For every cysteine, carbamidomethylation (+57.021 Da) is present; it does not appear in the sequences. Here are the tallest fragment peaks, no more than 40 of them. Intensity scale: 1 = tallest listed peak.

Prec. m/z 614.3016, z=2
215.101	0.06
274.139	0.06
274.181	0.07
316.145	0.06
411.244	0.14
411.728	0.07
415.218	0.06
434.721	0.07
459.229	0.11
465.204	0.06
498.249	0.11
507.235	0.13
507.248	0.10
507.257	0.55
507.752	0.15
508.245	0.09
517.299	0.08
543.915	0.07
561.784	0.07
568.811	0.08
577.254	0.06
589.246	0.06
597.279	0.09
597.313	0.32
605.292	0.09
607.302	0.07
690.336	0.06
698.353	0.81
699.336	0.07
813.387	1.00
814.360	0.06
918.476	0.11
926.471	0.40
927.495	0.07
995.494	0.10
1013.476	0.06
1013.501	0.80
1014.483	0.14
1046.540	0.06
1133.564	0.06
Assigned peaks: 813.39 [y7]; 698.35 [y6]; 1013.50 [y9]; 507.26 [y9++]; 926.47 [y8]; 597.31 [y5]; 411.24 [y3]; 498.25 [y9-H2O++]; 995.49 [y9-H2O]; 605.29 [prec-H2O++]; 274.14 [a3]; 215.10 [b2]; 415.22 [b4]
Best hit: DVSLDTGEHVR (firm, 99%)
Mods: none; Elemental formula: C50H82N16O20; Calculated monoisotopic mass: 1226.5891 Da; Error: -0.4 ppm; Share of listed intensity explained: 67%; From protein: GTP-binding protein (NEF87_002639, A0ABY6HUX2); Residues: 47-57; Organism: Candidatus Lokiarchaeum; Measured neutral mass: 1226.589 Da; Stretches of unproven order: D1-V2, G7-E8, H9-R11

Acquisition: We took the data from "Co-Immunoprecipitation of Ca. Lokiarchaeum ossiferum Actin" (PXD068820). Derived from Candidatus Lokiarchaeum ossiferum. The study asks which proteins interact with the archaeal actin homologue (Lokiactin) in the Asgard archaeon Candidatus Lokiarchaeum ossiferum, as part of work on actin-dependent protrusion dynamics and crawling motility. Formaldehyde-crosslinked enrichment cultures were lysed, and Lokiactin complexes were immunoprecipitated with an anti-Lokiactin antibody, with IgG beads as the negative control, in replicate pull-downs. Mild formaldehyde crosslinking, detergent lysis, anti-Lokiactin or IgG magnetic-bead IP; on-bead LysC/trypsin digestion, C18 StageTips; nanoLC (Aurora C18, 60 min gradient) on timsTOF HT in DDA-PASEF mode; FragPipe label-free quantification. The proteins underwent trypsin digestion. Instrument: timsTOF HT.